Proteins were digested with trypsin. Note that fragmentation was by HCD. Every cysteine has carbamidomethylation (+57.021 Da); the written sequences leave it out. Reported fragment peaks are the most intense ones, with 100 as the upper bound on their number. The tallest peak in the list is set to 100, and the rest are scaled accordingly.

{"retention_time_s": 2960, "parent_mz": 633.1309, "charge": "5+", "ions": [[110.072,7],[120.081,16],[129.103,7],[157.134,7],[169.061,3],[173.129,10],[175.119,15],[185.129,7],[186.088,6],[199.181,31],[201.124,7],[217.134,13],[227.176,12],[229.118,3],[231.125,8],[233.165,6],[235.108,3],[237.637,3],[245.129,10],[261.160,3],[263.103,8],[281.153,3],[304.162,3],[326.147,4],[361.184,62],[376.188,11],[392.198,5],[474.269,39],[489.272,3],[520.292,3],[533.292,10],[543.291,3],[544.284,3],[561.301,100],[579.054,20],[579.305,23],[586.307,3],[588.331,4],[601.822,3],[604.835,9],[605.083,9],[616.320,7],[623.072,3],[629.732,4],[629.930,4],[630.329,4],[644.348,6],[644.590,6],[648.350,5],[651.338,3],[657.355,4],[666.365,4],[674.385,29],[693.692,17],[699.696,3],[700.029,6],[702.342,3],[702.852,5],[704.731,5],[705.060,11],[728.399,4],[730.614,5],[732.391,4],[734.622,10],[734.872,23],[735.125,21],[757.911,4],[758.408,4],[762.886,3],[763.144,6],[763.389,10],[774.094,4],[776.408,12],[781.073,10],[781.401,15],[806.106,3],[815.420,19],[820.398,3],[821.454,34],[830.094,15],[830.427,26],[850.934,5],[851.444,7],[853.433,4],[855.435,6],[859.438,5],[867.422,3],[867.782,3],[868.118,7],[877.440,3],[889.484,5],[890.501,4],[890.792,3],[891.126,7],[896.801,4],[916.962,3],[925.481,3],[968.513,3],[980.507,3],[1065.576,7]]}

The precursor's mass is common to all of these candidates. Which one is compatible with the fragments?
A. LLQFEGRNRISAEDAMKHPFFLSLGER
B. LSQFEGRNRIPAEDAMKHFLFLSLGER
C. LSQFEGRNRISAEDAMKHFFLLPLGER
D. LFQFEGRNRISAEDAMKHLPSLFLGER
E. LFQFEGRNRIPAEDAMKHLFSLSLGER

LLQFEGRNRISAEDAMKHPFFLSLGER, listed as A. The matched b and y ions number 23 for A, 14 for B, 8 for C, 9 for D and 12 for E.

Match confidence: 0.99
Assignments: 175.119 -> y1 | 304.162 -> y2 | 361.184 -> y3 | 474.269 -> y4 | 237.637 -> y4^2 | 561.301 -> y5 | 281.153 -> y5^2 | 674.385 -> y6 | 821.454 -> y7 | 968.513 -> y8 | 1065.576 -> y9 | 533.292 -> y9^2 | 601.822 -> y10^2 | 227.176 -> b2 | 757.911 -> b13^2 | 815.420 -> b14^2 | 850.934 -> b15^2 | 980.507 -> b17^2 | 699.696 -> b18^3 | 781.073 -> b20^3 | 830.094 -> b21^3 | 867.782 -> b22^3 | 896.801 -> b23^3 | 543.291 -> y5-18 | 657.355 -> y6-17 | 199.181 -> a2 | 629.732 -> p-17^5 | 173.129 -> int IS-28 | 201.124 -> int IS | 217.134 -> int PF-28 | 233.165 -> int FL-28 | 245.129 -> int PF | 261.160 -> int FL | 392.198 -> int PFF | 110.072 -> H immonium | 120.081 -> F immonium | 629.930 -> p-17^5 13C | 700.029 -> b18^3 13C | 758.408 -> b13^2 13C | 781.401 -> b20^3 13C | 830.427 -> b21^3 13C | 851.444 -> b15^2 13C | 868.118 -> b22^3 13C